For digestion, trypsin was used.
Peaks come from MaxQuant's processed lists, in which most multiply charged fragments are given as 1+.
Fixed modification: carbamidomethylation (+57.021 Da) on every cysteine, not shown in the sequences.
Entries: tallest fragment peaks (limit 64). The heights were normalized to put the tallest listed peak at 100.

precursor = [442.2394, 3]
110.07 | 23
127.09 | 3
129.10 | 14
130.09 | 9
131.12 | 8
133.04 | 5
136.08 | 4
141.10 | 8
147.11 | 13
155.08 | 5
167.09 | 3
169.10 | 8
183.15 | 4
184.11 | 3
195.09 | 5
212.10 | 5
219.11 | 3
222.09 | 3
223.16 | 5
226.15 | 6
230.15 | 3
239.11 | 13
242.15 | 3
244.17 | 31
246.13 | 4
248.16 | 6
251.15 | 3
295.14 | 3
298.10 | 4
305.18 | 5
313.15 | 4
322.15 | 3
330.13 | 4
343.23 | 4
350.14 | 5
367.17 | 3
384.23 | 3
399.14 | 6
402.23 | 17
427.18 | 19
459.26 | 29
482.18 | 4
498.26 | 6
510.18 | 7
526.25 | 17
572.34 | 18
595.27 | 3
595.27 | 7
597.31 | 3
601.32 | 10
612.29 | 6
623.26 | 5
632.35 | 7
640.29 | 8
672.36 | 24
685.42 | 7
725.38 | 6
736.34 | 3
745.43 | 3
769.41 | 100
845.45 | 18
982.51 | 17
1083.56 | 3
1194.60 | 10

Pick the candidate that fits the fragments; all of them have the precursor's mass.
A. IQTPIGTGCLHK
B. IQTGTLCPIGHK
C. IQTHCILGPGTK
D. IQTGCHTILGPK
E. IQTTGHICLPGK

Final answer: C, IQTHCILGPGTK.

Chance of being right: 99%
Annotated peaks: y5 459.26; imm H 110.07; y8 845.45; y6 572.34; y9 982.51; y4 402.23; y1-18 129.10; y1 147.11; y11-17 1194.60; y1-17 130.09; b5 640.29; y7 685.42; y2 248.16; a5 612.29; THC internal 399.14; GPG internal 212.10; imm C(cam) 133.04; y3 305.18; b5-17 623.26; GPGT internal 313.15; y10 1083.56; y2-18 230.15; y11-18^2 597.31; b2 242.15; QTH internal 367.17; y4-18 384.23; b6-17 736.34